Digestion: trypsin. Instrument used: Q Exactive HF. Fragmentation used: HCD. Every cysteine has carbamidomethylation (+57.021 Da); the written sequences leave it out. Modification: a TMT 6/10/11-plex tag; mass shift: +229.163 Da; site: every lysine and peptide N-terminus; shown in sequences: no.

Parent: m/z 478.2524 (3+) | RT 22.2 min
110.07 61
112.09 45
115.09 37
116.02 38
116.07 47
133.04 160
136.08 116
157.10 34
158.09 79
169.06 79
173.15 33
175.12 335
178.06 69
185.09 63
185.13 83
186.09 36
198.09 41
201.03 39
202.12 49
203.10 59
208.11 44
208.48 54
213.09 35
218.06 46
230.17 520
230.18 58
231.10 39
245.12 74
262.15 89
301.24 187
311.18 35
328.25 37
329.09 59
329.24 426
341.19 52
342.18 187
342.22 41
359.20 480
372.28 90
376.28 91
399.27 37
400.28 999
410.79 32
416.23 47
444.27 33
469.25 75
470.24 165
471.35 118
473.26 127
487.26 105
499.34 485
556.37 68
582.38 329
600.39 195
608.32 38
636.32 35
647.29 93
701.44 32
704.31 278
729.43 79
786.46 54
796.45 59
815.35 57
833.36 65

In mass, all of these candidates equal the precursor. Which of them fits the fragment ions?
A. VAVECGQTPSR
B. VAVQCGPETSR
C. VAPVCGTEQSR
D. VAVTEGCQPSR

Answer: D

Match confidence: 0.99
Interpreted peaks: {"112.09": "imm(R-NH3)", "133.04": "imm(C(cam))", "157.10": "int. PS-CO", "158.09": "y1-NH3", "175.12": "y1", "185.09": "int. PS", "203.10": "int. TE-CO", "213.09": "int. TE-H2O", "218.06": "int. GC", "230.17": "intact tag", "231.10": "int. TE", "245.12": "y2-NH3", "262.15": "y2", "301.24": "a1", "329.24": "b1", "341.19": "y3-H2O", "342.18": "y3-NH3", "359.20": "y3", "372.28": "a2", "400.28": "b2", "469.25": "y4-H2O", "470.24": "y4-NH3", "471.35": "a3", "487.26": "y4", "499.34": "b3", "582.38": "b4-H2O", "600.39": "b4", "647.29": "y5", "701.44": "a5", "704.31": "y6", "729.43": "b5", "786.46": "b6", "815.35": "y7-H2O", "833.36": "y7"}